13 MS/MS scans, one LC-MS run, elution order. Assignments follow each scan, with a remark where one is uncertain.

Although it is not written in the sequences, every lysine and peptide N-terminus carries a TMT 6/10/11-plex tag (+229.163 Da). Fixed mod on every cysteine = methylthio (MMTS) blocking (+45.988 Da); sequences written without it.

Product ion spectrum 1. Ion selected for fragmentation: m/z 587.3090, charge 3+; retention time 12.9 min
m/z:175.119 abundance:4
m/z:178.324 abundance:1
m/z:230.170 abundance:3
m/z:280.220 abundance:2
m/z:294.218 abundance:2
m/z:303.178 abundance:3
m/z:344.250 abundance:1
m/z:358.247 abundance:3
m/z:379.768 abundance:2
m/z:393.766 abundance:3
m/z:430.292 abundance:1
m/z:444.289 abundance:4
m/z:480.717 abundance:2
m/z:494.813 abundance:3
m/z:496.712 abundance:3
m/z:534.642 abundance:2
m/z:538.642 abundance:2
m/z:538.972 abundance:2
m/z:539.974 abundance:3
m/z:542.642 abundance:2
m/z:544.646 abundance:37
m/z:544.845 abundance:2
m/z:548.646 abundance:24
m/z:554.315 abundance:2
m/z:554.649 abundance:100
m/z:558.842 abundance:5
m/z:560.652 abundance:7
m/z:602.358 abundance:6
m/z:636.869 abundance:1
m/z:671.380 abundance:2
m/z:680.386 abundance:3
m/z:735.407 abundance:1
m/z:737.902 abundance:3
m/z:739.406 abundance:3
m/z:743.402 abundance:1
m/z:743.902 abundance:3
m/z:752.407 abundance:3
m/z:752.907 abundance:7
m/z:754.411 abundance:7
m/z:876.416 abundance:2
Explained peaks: y1 (175.119), y2 (303.178), b1++ (294.218), b2++ (358.247), b3++ (393.766), b4++ (444.289), b5++ (494.813), b6++ (558.842), b7++ (602.358), y8-H3PO4 (876.416), b8-H3PO4++ (636.869), b9-H3PO4++ (680.386), precursor-H3PO4+++ (554.649), tag ion (230.170)
Proposed sequence: KQATTQSS[Phospho]SQR (more likely than not) / KQATTQSSS[Phospho]QR (less likely) / KQATTQS[Phospho]SSQR (less likely)
Too few site-determining ions to place the modification firmly.
Observed mass: 1758.905 Da

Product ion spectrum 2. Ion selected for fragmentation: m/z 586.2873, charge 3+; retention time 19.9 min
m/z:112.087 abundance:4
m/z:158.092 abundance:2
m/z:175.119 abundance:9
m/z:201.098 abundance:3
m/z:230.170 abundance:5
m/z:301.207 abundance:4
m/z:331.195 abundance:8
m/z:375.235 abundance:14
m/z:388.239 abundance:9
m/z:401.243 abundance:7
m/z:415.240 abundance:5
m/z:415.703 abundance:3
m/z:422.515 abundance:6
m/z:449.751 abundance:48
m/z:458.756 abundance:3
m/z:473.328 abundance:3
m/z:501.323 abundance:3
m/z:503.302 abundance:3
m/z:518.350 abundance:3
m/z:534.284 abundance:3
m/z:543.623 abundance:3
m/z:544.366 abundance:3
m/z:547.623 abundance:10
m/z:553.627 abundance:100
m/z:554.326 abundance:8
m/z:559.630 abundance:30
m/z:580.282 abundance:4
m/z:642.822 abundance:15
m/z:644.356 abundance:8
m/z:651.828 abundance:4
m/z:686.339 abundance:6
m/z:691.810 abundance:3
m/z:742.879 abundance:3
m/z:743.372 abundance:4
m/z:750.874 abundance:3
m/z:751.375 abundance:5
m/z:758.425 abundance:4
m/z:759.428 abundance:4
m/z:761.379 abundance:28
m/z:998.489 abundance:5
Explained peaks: y1 (175.119), y3 (375.235), y7 (761.379), b4++ (331.195), b6++ (415.240), b11++ (691.810), y1-NH3 (158.092), y7-H2O (743.372), y8-H3PO4++ (415.703), y10-H3PO4 (998.489), b4-NH3 (644.356), b7-H3PO4++ (449.751), b11-H3PO4++ (642.822), b12-H3PO4++ (686.339), b13-H3PO4++ (742.879), precursor-H3PO4+++ (553.627), precursor-H2O+++ (580.282), immonium R-NH3 (112.087), tag ion (230.170)
Proposed sequence: SSTRPAS[Phospho]PSSDSLR (almost certain)
PTMs: phosphorylation on S7
Elemental formula: C65[13C]4H119N21[15N]O29P
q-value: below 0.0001
Observed mass: 1755.840 Da
Order taken from the database: S1-R4, P5-A6, P8-D11, S12-L13

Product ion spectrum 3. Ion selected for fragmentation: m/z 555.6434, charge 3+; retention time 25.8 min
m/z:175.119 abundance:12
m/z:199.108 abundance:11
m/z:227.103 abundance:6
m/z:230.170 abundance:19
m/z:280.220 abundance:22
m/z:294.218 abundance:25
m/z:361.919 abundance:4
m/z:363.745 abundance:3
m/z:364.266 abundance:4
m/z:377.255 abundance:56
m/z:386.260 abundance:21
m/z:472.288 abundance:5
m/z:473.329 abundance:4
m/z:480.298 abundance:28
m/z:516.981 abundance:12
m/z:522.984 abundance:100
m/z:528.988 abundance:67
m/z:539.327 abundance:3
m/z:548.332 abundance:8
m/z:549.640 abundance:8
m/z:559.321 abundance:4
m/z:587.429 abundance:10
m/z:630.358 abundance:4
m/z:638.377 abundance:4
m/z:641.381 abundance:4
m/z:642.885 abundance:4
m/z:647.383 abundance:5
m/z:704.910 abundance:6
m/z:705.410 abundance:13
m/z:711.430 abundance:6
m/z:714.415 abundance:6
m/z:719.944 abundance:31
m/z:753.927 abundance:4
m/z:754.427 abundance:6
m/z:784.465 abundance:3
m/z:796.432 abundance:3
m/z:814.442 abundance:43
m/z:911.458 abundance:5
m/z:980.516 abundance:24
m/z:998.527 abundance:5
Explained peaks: y1 (175.119), y4 (472.288), y5 (559.321), y6 (630.358), y8 (814.442), b1 (587.429), b1++ (294.218), y8-H2O (796.432), y10-H3PO4 (980.516), b3-H3PO4++ (377.255), b7-H3PO4++ (548.332), b9-H3PO4++ (647.383), precursor-H3PO4+++ (522.984), precursor-H2O+++ (549.640), internal PT (199.108), tag ion (230.170)
Proposed sequence: KPS[Phospho]PSASPTVR (almost certain)
PTMs: phosphorylation on S3
Elemental formula: C64[13C]8H124N17[15N]2O23P
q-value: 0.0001
Observed mass: 1663.908 Da
Order taken from the database: P2-S3, P4-S5, P8-V10

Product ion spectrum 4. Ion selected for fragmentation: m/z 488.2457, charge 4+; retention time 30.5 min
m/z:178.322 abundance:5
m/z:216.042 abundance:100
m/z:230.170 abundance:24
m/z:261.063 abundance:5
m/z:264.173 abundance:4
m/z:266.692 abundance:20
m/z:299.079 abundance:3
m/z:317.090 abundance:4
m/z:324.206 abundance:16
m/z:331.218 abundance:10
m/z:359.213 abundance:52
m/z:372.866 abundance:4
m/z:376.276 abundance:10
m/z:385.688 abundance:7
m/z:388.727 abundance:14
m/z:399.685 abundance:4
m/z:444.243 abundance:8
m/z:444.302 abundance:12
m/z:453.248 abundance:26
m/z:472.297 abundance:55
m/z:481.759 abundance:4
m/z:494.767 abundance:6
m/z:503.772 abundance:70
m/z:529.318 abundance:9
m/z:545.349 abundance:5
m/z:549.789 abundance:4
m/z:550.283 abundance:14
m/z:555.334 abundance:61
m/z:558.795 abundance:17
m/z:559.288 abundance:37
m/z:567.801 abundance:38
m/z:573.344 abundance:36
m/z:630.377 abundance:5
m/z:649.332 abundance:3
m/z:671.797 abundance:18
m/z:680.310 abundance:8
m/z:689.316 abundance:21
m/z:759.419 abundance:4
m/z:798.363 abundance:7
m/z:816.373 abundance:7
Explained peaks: y1 (376.276), y2++ (266.692), y3++ (324.206), y4++ (388.727), y5++ (453.248), y6++ (503.772), y7++ (567.801), y8++ (689.316), b1 (359.213), b2 (472.297), b3 (573.344), b4 (816.373), y3-NH3 (630.377), y4-NH3 (759.419), y5-H2O++ (444.243), y6-H2O++ (494.767), y7-H2O++ (558.795), y7-NH3++ (559.288), y8-H2O++ (680.310), b3-H2O (555.334), b4-H2O (798.363), a1 (331.218), a2 (444.302), a3 (545.349), immonium Y(ph) (216.042), tag ion (230.170)
Proposed sequence: ELTY[Phospho]QTEEDRK (almost certain)
PTMs: phosphorylation on Y4
Elemental formula: C75[13C]8H135N18[15N]2O31P
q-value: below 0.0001
Observed mass: 1948.954 Da
Order taken from the database: none

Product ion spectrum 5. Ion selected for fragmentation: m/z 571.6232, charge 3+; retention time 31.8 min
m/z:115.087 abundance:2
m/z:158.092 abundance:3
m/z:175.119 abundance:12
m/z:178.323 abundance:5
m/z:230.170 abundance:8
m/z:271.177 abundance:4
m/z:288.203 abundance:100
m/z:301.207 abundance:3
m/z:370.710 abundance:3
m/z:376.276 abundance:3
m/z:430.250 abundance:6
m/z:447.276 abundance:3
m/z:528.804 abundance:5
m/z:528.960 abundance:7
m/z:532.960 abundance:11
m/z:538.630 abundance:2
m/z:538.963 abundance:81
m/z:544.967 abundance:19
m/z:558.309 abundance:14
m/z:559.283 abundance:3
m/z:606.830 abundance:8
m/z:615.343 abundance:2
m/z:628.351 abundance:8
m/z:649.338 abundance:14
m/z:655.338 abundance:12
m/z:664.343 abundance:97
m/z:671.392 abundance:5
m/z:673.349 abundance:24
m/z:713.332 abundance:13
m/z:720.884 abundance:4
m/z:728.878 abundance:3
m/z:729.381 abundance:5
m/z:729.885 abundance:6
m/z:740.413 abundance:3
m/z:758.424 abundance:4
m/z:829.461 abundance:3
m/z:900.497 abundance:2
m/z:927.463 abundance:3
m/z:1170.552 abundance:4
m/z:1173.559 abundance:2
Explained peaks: y1 (175.119), y2 (288.203), b1 (301.207), b2 (430.250), b3 (558.309), b4 (671.392), b5 (758.424), b6 (829.461), b7 (900.497), b8++ (528.804), b11++ (713.332), y1-NH3 (158.092), y2-NH3 (271.177), y5-H3PO4 (559.283), b5-H2O (740.413), b10-H3PO4++ (606.830), b11-H3PO4++ (664.343), b12-H3PO4++ (720.884), precursor-H3PO4+++ (538.963), tag ion (230.170)
Proposed sequence: AEQLSAARS[Phospho]SDLR (about even) / AEQLSAARSS[Phospho]DLR (about even)
Too few site-determining ions to place the modification firmly.
Observed mass: 1711.848 Da

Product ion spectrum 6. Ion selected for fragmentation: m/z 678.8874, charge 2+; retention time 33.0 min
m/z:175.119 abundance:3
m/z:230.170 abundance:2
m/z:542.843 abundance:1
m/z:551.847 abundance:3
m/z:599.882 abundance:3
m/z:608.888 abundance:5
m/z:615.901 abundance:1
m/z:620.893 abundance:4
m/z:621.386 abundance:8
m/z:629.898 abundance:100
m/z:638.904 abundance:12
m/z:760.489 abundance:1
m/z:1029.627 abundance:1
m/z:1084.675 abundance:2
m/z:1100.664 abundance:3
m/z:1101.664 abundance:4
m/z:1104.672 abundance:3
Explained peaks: y1 (175.119), y4 (760.489), b6-H3PO4 (1084.675), b6-H3PO4++ (542.843), precursor-H3PO4++ (629.898), tag ion (230.170)
Proposed sequence: S[Phospho]LSKVER (more likely than not) / SLS[Phospho]KVER (less likely)
Too few site-determining ions to place the modification firmly.
Observed mass: 1355.760 Da

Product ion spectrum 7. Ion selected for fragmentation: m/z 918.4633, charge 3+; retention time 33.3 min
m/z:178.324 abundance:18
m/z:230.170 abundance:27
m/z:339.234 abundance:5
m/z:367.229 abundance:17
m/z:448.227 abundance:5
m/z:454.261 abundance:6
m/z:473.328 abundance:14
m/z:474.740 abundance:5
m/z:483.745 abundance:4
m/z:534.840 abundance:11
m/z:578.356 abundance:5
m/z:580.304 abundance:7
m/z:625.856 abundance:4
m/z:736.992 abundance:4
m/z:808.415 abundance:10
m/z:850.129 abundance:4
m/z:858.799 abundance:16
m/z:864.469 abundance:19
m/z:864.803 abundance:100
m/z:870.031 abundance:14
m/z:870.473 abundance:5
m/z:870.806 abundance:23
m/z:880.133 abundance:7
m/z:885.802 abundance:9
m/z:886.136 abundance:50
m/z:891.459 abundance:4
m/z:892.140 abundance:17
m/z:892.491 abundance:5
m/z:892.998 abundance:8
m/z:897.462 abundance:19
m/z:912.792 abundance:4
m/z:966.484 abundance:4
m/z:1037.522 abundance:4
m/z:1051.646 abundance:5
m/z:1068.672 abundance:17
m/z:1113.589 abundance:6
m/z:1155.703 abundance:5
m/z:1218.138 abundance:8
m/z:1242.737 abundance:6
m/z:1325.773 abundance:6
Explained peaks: y2 (473.328), y7 (1068.672), y7++ (534.840), y8 (1155.703), y8++ (578.356), y9 (1242.737), b1 (367.229), b2 (454.261), y7-NH3 (1051.646), y10-CH4SO (1325.773), b4-H3PO4 (580.304), b6-H3PO4 (808.415), b7-H3PO4++ (448.227), b8-H3PO4 (966.484), b8-H3PO4++ (483.745), b9-H3PO4 (1037.522), a1 (339.234), precursor-H3PO4+++ (885.802), precursor-NH3+++ (912.792), tag ion (230.170)
Proposed sequence: HSGS[Phospho]LDSAATQM[Oxidation]SSPQLTRPK (more likely than not) / HSGSLDS[Phospho]AATQM[Oxidation]SSPQLTRPK (less likely)
Too few site-determining ions to place the modification firmly.
Observed mass: 2752.368 Da

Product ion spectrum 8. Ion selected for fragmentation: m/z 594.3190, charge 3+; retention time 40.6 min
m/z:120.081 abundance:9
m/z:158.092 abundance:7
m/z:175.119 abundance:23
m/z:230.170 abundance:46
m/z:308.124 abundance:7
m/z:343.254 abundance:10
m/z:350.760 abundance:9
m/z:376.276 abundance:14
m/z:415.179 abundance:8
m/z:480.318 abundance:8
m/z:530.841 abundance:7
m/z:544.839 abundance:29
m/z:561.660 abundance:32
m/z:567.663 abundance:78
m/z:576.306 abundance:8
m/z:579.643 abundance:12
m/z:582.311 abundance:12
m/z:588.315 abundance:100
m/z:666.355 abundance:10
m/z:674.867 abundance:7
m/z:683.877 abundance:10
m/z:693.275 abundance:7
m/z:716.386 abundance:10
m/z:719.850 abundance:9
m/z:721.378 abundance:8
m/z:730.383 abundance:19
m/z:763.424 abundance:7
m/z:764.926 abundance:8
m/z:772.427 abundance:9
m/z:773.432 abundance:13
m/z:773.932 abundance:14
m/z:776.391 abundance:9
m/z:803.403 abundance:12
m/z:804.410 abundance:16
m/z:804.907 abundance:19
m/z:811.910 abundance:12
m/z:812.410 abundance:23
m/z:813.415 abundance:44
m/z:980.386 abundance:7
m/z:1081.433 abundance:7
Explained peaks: y1 (175.119), y4 (693.275), y7 (980.386), y8 (1081.433), y9++ (719.850), b1 (343.254), b2++ (350.760), b5++ (480.318), b6++ (544.839), b7++ (666.355), b8++ (730.383), y1-NH3 (158.092), b8-H2O++ (721.378), precursor-H3PO4+++ (561.660), precursor-H2O+++ (588.315), immonium F (120.081), tag ion (230.170)
Proposed sequence: LKTGTEY[Phospho]QFR (almost certain)
PTMs: phosphorylation on Y7
Elemental formula: C72[13C]8H128N17[15N]2O24P
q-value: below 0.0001
Observed mass: 1779.935 Da
Order taken from the database: G4-T5

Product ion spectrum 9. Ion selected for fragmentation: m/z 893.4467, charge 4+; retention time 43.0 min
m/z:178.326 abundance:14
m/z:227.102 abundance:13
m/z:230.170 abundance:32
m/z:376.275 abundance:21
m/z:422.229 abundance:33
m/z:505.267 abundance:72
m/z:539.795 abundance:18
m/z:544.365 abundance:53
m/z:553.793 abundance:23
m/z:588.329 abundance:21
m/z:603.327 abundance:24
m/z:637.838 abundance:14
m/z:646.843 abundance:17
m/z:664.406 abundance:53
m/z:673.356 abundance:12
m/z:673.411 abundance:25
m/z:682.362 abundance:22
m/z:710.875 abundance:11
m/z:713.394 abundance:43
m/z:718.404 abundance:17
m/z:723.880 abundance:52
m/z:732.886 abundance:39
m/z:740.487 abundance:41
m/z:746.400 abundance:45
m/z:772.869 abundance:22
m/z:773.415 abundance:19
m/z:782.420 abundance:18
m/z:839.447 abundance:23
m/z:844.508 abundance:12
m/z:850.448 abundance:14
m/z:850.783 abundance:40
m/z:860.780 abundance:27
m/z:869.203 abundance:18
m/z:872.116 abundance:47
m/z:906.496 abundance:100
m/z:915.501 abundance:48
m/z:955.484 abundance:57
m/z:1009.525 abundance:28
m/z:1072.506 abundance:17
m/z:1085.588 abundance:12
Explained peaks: y1 (376.275), y3 (544.365), y5 (740.487), y11++ (713.394), y15++ (955.484), b3 (588.329), b5 (746.400), b6++ (422.229), y11-H3PO4++ (664.406), y15-H3PO4++ (906.496), y19-H3PO4++ (1085.588), b8-H3PO4 (1009.525), b8-H3PO4++ (505.267), b9-H3PO4++ (553.793), b10-H3PO4++ (603.327), b11-H3PO4++ (646.843), b12-H3PO4++ (682.362), b13-H3PO4++ (732.886), b13-H2O++ (772.869), b14-H3PO4++ (782.420), a5 (718.404), internal PE (227.102), tag ion (230.170)
Proposed sequence: RSDSAPPS[Phospho]PVSATVPEEEPPAPRS[Phospho]PVPAK (almost certain)
PTMs: phosphorylation on S8 and phosphorylation on S24
Elemental formula: C144[13C]8H248N38[15N]2O54P2
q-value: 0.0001
Observed mass: 3569.758 Da
Order taken from the database: R1-D3, S4-A5, P7-V14, P15-E18, P19-S24, P25-V26, P27-A28

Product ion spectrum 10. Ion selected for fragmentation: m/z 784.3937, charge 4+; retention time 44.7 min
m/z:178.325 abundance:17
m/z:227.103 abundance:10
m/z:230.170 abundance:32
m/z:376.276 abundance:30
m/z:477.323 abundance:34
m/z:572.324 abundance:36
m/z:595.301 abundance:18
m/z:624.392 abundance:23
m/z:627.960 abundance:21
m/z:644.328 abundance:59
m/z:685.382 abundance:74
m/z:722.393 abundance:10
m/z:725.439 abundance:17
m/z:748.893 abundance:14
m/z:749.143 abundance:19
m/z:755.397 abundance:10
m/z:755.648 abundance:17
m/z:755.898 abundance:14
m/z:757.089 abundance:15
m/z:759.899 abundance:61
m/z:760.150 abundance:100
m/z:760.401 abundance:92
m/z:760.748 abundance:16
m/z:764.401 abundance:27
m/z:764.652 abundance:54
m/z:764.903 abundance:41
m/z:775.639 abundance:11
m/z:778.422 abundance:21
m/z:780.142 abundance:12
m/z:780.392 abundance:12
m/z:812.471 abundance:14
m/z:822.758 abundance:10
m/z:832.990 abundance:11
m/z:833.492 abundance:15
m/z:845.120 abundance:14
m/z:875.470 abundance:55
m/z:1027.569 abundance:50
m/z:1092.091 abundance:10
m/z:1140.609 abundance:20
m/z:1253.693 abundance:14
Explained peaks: y1 (376.276), y2 (477.323), y3 (624.392), y4 (725.439), y5 (812.471), y9 (1140.609), y10 (1253.693), y15++ (875.470), b4 (572.324), b16+++ (627.960), b11-H3PO4++ (644.328), precursor-H3PO4++++ (759.899), precursor-NH3++++ (780.142), tag ion (230.170), precursor-H3PO4++++ 13C (760.150), precursor-H3PO4++++ 13C2 (760.401), precursor-NH3++++ 13C (780.392)
Proposed sequence: GLGDQSSSRTS[Phospho]PGRADLPGSSSTFTK (about even) / GLGDQS[Phospho]SSRTSPGRADLPGSSSTFTK (less likely) / GLGDQSS[Phospho]SRTSPGRADLPGSSSTFTK (less likely)
Too few site-determining ions to place the modification firmly.
Observed mass: 3133.546 Da

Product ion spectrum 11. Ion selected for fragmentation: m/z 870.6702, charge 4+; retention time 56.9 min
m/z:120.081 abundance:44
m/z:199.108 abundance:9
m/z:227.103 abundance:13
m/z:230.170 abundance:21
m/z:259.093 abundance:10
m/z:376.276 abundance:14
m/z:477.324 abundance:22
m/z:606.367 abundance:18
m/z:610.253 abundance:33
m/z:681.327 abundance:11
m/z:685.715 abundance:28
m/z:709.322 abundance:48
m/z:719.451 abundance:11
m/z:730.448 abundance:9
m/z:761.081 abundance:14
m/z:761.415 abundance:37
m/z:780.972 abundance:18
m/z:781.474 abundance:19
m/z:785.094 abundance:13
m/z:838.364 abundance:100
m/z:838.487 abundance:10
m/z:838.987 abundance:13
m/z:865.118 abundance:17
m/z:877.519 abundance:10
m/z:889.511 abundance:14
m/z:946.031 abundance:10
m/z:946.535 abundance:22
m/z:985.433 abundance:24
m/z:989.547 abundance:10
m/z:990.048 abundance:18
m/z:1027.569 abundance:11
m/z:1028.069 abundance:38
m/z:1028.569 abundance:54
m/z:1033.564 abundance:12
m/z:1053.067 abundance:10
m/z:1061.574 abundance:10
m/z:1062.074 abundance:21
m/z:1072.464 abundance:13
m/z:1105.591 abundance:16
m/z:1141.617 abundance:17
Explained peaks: y1 (376.276), y2 (477.324), y3 (606.367), y4 (719.451), y6 (877.519), b4 (610.253), b5 (709.322), b6 (838.364), b7 (985.433), b8 (1072.464), y7-H3PO4 (946.535), y10-H3PO4++ (730.448), y11-H3PO4++ (780.972), y12-H3PO4++ (838.487), y14-H3PO4++ (946.031), y15-H3PO4++ (989.547), y17-H3PO4++ (1061.574), a5 (681.327), immonium F (120.081), tag ion (230.170), y11-H3PO4++ 13C (781.474), y12-H3PO4++ 13C (838.987), y15-H3PO4++ 13C (990.048), y17-H3PO4++ 13C (1062.074)
Proposed sequence: SCSGVEFSTSGSSNTDTGKVS[Phospho]GTLETK (highly likely)
PTMs: phosphorylation on S21
Elemental formula: C132[13C]12H239N33[15N]3O56PS2
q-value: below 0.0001
Observed mass: 3478.652 Da
Order taken from the database: S1-G4, T9-S21, G22-T23

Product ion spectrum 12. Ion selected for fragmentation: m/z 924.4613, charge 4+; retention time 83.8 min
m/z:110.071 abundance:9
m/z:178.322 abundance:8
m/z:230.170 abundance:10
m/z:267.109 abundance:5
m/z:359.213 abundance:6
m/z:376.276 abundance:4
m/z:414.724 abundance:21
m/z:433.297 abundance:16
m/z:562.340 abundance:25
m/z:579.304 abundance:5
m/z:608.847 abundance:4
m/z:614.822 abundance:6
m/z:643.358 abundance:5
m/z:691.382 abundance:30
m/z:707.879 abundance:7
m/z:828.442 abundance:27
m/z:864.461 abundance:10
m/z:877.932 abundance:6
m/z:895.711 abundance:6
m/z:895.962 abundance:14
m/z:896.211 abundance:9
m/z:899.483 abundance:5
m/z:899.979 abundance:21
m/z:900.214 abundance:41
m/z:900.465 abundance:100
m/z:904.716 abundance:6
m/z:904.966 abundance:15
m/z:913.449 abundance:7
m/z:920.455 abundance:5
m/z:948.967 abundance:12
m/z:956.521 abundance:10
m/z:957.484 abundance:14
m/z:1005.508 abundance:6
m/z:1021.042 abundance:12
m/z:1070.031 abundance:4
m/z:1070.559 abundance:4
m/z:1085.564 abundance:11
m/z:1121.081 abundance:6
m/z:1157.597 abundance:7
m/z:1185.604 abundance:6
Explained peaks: y1 (376.276), y2 (433.297), y3 (562.340), y4 (691.382), y5 (828.442), y5++ (414.724), y6 (957.484), y7 (1070.559), y8 (1157.597), y8++ (579.304), y9++ (614.822), b11++ (904.966), b11-H2O++ (895.962), b12-H3PO4++ (899.483), internal EH (267.109), immonium H (110.071), tag ion (230.170)
Proposed sequence: QIDQEKS[Phospho]ELQASLEEAEASLEHEEGK (more likely than not) / QIDQEKSELQAS[Phospho]LEEAEASLEHEEGK (less likely)
Too few site-determining ions to place the modification firmly.
Observed mass: 3693.816 Da

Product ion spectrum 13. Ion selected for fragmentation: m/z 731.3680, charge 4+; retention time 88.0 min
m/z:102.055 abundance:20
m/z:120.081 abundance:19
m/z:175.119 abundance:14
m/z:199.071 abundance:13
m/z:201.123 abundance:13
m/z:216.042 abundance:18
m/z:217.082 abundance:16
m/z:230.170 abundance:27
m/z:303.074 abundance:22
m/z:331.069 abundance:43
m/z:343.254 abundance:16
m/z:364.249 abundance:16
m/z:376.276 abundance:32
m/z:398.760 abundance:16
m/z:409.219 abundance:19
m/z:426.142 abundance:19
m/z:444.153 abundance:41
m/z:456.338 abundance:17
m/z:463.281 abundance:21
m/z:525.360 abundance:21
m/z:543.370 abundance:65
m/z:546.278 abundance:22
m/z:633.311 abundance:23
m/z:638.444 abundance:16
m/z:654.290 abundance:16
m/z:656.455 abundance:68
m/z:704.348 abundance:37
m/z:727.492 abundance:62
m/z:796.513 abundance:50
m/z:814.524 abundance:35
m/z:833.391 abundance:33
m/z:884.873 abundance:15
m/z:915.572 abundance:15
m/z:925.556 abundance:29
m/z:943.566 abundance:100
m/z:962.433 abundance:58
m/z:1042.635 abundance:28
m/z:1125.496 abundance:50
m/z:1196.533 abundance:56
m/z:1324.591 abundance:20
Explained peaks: y1 (175.119), y3 (409.219), y4 (546.278), y5 (633.311), y6 (704.348), y7 (833.391), y8 (962.433), y9 (1125.496), y10 (1196.533), y11 (1324.591), b1 (343.254), b2 (456.338), b3 (543.370), b4 (656.455), b5 (727.492), b6 (814.524), b7 (943.566), b8 (1042.635), y11-NH3++ (654.290), b3-H2O (525.360), b4-H2O (638.444), b6-H2O (796.513), b7-H2O (925.556), a7 (915.572), internal SE-H2O (199.071), internal LS (201.123), internal SE (217.082), internal S[Phospho]Y-CO (303.074), internal S[Phospho]Y (331.069), internal LS[Phospho]Y-H2O (426.142), internal LS[Phospho]Y (444.153), immonium E (102.055), tag ion (230.170)
Proposed sequence: LLSIASEVLS[Phospho]YLQAYEEASHYAR (highly likely) / LLSIASEVLSY[Phospho]LQAYEEASHYAR (less likely)
Too few site-determining ions to place the modification firmly.
PTMs: phosphorylation on S10
Elemental formula: C126[13C]4H202N30[15N]O43P
Observed mass: 2921.443 Da
Order taken from the database: L9-L12, Y21-A22

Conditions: This one is from Mus musculus. Protein cleavage by trypsin. Tandem mass spectra were obtained on Orbitrap Fusion Lumos.